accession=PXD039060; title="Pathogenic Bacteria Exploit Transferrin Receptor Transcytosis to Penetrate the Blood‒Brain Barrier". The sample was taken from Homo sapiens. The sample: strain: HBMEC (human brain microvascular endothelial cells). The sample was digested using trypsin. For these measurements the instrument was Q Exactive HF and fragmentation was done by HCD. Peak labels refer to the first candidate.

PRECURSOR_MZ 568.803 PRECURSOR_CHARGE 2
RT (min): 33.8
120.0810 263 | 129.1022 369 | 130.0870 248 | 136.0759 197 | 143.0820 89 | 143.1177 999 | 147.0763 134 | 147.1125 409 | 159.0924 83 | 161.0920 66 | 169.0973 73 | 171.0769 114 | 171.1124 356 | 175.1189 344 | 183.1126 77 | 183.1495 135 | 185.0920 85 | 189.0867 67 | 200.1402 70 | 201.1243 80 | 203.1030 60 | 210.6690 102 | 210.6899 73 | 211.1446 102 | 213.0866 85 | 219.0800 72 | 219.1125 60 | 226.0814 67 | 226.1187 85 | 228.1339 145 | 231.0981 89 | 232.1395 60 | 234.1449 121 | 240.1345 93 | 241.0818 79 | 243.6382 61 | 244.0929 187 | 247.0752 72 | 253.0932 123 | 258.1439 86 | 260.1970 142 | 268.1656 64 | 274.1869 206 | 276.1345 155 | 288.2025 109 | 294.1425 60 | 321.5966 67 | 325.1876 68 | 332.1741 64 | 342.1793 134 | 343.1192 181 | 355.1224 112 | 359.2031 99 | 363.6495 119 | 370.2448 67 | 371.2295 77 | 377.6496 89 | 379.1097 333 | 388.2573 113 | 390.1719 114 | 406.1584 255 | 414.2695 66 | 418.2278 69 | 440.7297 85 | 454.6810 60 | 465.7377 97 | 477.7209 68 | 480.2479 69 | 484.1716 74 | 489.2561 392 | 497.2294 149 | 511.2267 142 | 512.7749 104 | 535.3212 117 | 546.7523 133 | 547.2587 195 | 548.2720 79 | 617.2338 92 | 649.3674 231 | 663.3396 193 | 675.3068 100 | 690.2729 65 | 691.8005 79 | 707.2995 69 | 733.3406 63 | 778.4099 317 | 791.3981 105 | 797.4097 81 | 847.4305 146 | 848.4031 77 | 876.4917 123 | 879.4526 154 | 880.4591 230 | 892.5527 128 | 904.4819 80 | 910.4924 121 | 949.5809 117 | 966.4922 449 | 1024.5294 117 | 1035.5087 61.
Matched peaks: 120.0810 imm F, 129.1022 y1-H2O, 130.0870 y1-NH3, 143.1177 a2, 147.1125 y1, 171.1124 b2, 240.1345 b3-H2O, 258.1439 b3, 260.1970 y2, 325.1876 y5²⁺, 370.2448 y3-H2O, 371.2295 y3-NH3, 388.2573 y3, 535.3212 y4, 649.3674 y5, 778.4099 y6, 879.4526 y7, 966.4922 y8
Leading candidate: GLSTENFQIK
Estimated probability: 0.99
Alternative assignments: none
Mods: none
Elemental formula: C50H81N13O17
Monoisotopic mass: 1135.5873 Da
Share of listed intensity explained: 33%
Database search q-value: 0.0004
Source protein: Tetratricopeptide repeat protein 1 (TTC1, Q99614)
Residues: 263-272
Organism: Homo sapiens
Neutral mass: 1135.591 Da
Termini: one end was not made by the enzyme